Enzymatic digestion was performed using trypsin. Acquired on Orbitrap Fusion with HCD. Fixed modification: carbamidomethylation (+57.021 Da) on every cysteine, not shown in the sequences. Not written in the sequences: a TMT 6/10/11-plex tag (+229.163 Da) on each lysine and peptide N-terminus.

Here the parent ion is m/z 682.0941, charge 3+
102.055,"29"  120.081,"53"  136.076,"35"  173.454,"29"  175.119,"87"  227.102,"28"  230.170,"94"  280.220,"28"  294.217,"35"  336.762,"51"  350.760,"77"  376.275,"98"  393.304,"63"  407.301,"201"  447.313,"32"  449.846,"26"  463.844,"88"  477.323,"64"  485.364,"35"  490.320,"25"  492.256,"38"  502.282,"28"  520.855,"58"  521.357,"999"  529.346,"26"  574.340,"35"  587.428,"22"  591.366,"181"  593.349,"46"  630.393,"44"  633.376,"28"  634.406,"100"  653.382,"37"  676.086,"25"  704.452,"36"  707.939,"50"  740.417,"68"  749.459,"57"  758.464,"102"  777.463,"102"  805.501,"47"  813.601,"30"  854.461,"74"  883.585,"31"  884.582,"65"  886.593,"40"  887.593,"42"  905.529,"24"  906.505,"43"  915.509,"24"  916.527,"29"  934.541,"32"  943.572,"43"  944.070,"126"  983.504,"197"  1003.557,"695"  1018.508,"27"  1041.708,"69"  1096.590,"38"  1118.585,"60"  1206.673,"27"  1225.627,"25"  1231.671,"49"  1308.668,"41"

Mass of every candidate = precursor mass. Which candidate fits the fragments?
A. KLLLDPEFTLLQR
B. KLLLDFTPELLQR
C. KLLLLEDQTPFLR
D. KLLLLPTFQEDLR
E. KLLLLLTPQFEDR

Choice A (KLLLDPEFTLLQR).

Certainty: 0.99
Ion assignments: 521.357 b(5)(2+); 1003.557 y(8); 407.301 b(3)(2+); 777.463 y(6); 758.464 b(9)(2+); 634.406 b(7)(2+); 230.170 whole tag; 463.844 b(4)(2+); 175.119 y(1); 350.760 b(2)(2+); 1041.708 b(5); 1118.585 y(9); 749.459 b(9)-H2O(2+); 120.081 F immonium; 707.939 b(8)(2+); 1231.671 y(10); 630.393 y(5); 906.505 y(7); 294.217 b(1)(2+); 813.601 b(3); 102.055 E immonium; 227.102 internal-PE; 502.282 y(8)(2+); 529.346 y(4); 676.086 prec-H2O(3+); 587.428 b(1)